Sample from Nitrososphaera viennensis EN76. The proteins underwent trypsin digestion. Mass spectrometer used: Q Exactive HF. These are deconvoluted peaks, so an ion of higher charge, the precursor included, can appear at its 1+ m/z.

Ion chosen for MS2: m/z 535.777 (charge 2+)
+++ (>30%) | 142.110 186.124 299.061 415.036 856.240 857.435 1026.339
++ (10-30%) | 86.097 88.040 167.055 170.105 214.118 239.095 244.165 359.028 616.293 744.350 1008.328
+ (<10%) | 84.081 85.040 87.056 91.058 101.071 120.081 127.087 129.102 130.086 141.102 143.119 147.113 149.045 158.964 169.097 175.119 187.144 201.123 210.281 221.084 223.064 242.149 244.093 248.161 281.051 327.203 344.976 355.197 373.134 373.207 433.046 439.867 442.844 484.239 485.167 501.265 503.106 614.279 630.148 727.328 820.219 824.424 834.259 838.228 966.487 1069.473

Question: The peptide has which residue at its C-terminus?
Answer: Lysine, K.

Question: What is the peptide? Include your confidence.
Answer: NVLQDQEPK [near certain, 99%]

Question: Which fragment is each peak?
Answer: y1 147.11, y2 244.17, y3 373.21, y4 501.27, y5 616.29, y6 744.35, y7 857.44, b2 214.12, b3 327.20, y1-H2O 129.10, y1-NH3 130.09, y3-H2O 355.20, y4-NH3 484.24, y6-NH3 727.33, a1 87.06, a2 186.12, int(DQE) 373.13, immonium K-NH3 84.08, immonium L/I 86.10, immonium D 88.04, immonium Q 101.07

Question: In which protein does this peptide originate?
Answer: Uncharacterized protein (NVIE_023940, A0A060HNA3), residues 435 to 443.

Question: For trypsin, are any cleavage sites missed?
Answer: Zero missed sites.